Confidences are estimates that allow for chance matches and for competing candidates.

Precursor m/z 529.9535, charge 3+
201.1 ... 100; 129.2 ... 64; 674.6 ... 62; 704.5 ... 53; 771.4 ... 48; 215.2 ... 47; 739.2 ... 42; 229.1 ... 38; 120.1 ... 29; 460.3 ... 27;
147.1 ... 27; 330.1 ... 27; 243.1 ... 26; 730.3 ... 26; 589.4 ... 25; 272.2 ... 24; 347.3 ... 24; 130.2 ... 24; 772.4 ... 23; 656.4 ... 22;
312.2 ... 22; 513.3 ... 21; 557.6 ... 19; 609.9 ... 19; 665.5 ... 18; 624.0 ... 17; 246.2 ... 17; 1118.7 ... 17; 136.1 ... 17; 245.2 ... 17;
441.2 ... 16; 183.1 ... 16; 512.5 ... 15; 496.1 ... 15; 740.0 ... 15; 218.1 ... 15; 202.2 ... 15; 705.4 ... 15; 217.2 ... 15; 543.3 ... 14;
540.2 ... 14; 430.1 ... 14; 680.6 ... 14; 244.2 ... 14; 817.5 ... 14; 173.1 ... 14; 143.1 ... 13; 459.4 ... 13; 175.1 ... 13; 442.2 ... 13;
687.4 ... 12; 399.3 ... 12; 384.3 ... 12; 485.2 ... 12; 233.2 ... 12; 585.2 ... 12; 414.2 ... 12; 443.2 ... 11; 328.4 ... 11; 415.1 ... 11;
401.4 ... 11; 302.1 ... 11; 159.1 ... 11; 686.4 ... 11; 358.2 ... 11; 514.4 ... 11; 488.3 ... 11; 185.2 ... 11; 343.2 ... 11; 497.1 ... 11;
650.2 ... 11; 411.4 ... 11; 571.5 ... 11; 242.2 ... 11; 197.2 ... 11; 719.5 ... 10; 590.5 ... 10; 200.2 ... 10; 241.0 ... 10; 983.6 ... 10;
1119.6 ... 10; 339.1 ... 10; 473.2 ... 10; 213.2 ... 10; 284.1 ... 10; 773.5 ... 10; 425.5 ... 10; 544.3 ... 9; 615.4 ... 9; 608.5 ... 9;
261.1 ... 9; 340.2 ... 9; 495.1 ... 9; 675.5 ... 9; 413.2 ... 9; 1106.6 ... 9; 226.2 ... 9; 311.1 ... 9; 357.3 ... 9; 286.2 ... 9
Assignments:
y1 +K 147.1
y2 +V 246.2
y3 +T 347.3
y4 +I 460.3
y5 +E 589.4
y6 +D 704.5
y7 +L 817.5
y10 +DAD 1118.7
y11++ +K 624.0
y12++ +L 680.6
b2 +DL 229.1
b6 656.4
b7 +D 771.4
y1-H2O 129.2
y6-H2O 686.4
y6-NH3 687.4
a2 201.1
y5 iso1 590.5
y6 iso1 705.4
b7 iso1 772.4
y10 iso1 1119.6
Sequence: DLLKDADLDEITVK, 99%
PTMs: none
Chemical formula: C69H118N16O26
Monoisotopic mass: 1586.8403 Da
Precursor error: -1.0 ppm
Intensity explained: 34%
Bonds covered: 11 of 13
Species: Exaiptasia diaphana
Observed mass: 1586.839 Da

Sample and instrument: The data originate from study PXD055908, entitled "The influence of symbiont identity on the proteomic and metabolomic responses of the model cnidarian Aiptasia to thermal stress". The sample was sourced from Exaiptasia diaphana. Host fraction separated from symbionts by centrifugation, freeze-dried; proteins from metabolite-extraction pellet by filter-aided prep (SDC, reduction, alkylation, trypsin), C18 desalting; nanoLC C18 gradient, Orbitrap Fusion Lumos DDA top-20 HCD, ion-trap MS2. Conditions of this sample: material: host tissue fraction (symbionts removed). The peptides result from digestion with trypsin. Fragmentation by HCD; spectra measured on Orbitrap Fusion Lumos. Fragment masses are of low resolution, good to about 0.5 m/z.